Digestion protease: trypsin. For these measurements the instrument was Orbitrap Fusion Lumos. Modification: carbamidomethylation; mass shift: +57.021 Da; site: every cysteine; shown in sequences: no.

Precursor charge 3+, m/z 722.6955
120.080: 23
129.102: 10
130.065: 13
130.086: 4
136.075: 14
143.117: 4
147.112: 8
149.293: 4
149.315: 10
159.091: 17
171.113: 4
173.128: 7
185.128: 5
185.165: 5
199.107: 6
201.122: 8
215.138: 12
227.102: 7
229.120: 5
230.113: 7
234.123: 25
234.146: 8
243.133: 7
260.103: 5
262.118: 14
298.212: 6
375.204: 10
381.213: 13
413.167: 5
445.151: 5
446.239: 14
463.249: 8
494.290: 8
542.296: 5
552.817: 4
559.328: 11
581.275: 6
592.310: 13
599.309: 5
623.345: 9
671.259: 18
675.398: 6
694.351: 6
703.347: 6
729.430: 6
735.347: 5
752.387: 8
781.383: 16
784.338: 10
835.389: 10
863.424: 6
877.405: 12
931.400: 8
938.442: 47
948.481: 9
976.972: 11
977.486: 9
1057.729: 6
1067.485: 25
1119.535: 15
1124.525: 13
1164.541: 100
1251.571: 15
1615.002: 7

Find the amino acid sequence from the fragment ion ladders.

In neutral form, the 3+ precursor at m/z 722.6955 has a mass of 2165.065 Da.

y ladder, starting at 19.018 for water plus a proton, read from the C-terminus:
y1 147.112: +128.094 = K
y2 234.146: +87.034 = S
y3 381.213: +147.067 = F
y4 494.290: +113.077 = L/I
y5 623.345: +129.055 = E
y6 752.387: +129.042 = E
y8 938.442: +186.055 = a gap (could be A + D, or E + G, in either order)
y9 1067.485: +129.043 = E
y10 1164.541: +97.056 = P
y11 1251.571: +87.030 = S
The last y ion falls 914.50 short of MH+, which corresponds to residues not identified by this step

Stepping through the b ions from the N-terminus, beginning from a proton (1.007):
b2 262.118: +261.111 = a gap (could be F + N, in either order)
b3 375.204: +113.086 = L/I
b4 446.239: +71.035 = A
b5 559.328: +113.089 = L/I
b7 729.430: +170.102 = a gap (could be A + V, or G + L/I, in either order)

Between the cleavages of b 729.430 and y 1251.571, by the precursor mass: 186.08 = W

Putting the steps together: <261.111>LAL<170.102>WSPE<186.055>EELFSK. This is not a full sequence. Each L may be isoleucine.

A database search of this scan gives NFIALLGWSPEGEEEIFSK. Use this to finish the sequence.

261.111 = NF (calculated 261.111)
170.102 = LG (calculated 170.106)
186.055 = GE (calculated 186.064)
Its calculated mass is 2165.068 Da, and the precursor gives 2165.065.

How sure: confident
Annotation: imm(F) at 120.080, y1-18 at 129.102, y1-17 at 130.086, int(LG-28) at 143.117, y1 at 147.112, imm(W) at 159.091, int(LG) at 171.113, int(IA) at 185.128, int(PE-28) at 199.107, int(EI-28) at 215.138, int(PE) at 227.102, a2 at 234.123, y2 at 234.146, int(EI) at 243.133, b2 at 262.118, int(IAL) at 298.212, b3 at 375.204, y3 at 381.213, int(PEGE) at 413.167, b4 at 446.239, y4 at 494.290, b5-17 at 542.296, b5 at 559.328, y5 at 623.345, b7 at 729.430, y6-17 at 735.347, y6 at 752.387, y7-18 at 863.424, y8 at 938.442, y9 at 1067.485, y10 at 1164.541, y11 at 1251.571